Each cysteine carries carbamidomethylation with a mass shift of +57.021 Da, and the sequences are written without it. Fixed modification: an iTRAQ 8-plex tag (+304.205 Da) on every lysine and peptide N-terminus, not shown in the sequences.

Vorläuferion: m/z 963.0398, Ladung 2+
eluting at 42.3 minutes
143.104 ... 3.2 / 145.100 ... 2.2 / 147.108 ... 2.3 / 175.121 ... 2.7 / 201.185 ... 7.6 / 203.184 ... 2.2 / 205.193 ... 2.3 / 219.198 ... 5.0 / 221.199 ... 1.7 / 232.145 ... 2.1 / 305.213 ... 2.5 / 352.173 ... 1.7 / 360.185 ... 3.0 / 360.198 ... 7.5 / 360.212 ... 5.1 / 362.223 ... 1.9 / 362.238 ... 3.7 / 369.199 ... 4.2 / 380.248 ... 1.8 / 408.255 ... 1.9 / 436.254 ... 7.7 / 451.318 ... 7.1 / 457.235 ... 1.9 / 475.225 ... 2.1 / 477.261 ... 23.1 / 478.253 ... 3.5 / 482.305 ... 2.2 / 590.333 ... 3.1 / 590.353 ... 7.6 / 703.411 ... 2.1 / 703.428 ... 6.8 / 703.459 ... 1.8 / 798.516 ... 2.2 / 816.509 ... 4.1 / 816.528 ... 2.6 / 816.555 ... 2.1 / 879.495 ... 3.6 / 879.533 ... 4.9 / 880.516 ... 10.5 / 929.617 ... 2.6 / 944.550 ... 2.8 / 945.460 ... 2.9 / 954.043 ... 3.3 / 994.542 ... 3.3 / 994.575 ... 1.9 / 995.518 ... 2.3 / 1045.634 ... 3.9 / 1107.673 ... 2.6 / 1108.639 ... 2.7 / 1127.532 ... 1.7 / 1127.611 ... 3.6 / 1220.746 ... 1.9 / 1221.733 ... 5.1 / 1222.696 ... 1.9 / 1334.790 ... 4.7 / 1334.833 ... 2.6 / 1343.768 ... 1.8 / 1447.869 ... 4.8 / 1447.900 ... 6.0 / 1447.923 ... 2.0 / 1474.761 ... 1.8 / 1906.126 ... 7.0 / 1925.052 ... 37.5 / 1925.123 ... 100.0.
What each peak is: 451.318: y1 +K, 798.516: y4 +SFL, 436.254: b1 +M, 1474.761: b11, 994.542: b7-H2O, 408.255: a1, 954.043: precursor-H2O^2, 305.213: whole tag
Possible peptides:
1) MYGGVSLDSFLK (prob. 90%)
Molecular formula: C74[13C]14H141N19[15N]2O24S
Error: +3.2 ppm
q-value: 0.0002
Order taken from the database: Y2-D8, S9-L11

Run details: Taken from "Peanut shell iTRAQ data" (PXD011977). The origin of the sample is Arachis hypogaea. Experimental condition: run type: fraction series; material: shell; extract: high-pH reversed-phase peptide fraction; itraq channels: mixed treatment conditions. Proteolysis: trypsin. The mass spectrometer used for acquisition was TripleTOF 5600.